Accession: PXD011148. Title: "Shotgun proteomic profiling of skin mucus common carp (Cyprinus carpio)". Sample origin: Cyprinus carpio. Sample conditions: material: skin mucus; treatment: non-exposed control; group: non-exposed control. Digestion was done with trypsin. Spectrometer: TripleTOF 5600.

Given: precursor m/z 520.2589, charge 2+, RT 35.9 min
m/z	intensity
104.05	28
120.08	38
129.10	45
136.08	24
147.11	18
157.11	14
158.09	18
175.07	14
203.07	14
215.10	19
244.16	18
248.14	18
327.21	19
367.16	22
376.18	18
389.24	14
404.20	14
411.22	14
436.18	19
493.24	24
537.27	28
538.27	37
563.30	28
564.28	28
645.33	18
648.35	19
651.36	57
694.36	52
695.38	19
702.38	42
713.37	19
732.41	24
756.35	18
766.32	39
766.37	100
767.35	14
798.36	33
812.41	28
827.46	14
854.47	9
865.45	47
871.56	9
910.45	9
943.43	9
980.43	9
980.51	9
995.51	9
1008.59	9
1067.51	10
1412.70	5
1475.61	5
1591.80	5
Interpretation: SSVDLFM[+15.9949]PK
Posterior probability: 0.99
PTMs: oxidation on M7; Monoisotopic mass: 1038.5056 Da; Precursor mass error: -2.2 ppm; Order not shown by the fragments: F6-M7
Peak identities: imm M at 104.05; imm F at 120.08; y1-H2O at 129.10; y1 at 147.11; b2 at 175.07; y2 at 244.16; y4 at 538.27; y5 at 651.36; y6-CH4SO at 702.38; y6 at 766.37; y7 at 865.45